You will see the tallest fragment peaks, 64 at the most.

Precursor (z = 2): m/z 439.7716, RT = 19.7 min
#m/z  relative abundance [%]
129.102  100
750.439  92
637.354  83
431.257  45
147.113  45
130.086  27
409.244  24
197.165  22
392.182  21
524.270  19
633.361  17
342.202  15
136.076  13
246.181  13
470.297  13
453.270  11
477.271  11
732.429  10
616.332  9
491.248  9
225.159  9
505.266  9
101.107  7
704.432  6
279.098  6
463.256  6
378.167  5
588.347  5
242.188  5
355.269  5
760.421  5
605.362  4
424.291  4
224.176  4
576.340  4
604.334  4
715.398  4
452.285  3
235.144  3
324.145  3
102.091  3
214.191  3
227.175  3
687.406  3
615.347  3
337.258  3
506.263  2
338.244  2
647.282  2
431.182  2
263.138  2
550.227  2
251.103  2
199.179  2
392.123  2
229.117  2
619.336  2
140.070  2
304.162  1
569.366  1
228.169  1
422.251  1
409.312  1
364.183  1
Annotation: [(147.113, "y_1 +K"), (246.181, "y_2 +V"), (409.244, "y_3 +Y"), (524.270, "y_4 +D"), (637.354, "y_5 +L"), (750.439, "y_6 +L"), (242.188, "b_2 +KL"), (355.269, "b_3 +L"), (470.297, "b_4 +D"), (633.361, "b_5 +Y"), (732.429, "b_6 +V"), (129.102, "y_1-18"), (130.086, "y_1-17"), (228.169, "y_2-18"), (506.263, "y_4-18"), (224.176, "b_2-18"), (225.159, "b_2-17"), (337.258, "b_3-18"), (338.244, "b_3-17"), (452.285, "b_4-18"), (453.270, "b_4-17"), (615.347, "b_5-18"), (616.332, "b_5-17"), (715.398, "b_6-17"), (101.107, "a_1"), (214.191, "a_2"), (605.362, "a_5"), (704.432, "a_6"), (431.257, "parent-17^2"), (199.179, "LL-28 internal"), (227.175, "LL internal"), (229.117, "LD internal"), (235.144, "YV-28 internal"), (251.103, "DY-28 internal"), (263.138, "YV internal"), (279.098, "DY internal"), (342.202, "LLD internal"), (378.167, "DYV internal"), (392.182, "LDY internal"), (491.248, "LDYV internal"), (505.266, "LLDY internal"), (136.076, "immonium Y")]
Top candidate: KLLDYVK (prob. 0.99)
Elemental formula: C42H71N9O11
Calculated monoisotopic mass: 877.5273 Da
Mass error: +1.5 ppm
Intensity explained: 89%
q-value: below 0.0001
Species: Akkermansia muciniphila
Residues the ladder does not order: none

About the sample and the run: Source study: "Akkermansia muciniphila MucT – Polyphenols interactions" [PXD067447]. In terms of species, the sample is from Akkermansia muciniphila ATCC BAA-835. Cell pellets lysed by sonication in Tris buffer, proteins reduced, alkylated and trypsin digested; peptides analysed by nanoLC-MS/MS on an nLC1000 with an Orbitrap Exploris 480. Conditions of this sample: strain: MucT (ATCC BAA-835); material: cells; medium: basal medium; treatment: vehicle control; time: 21 h. Digested with trypsin. Fragmentation was carried out by HCD, with Orbitrap Exploris 480 as the instrument.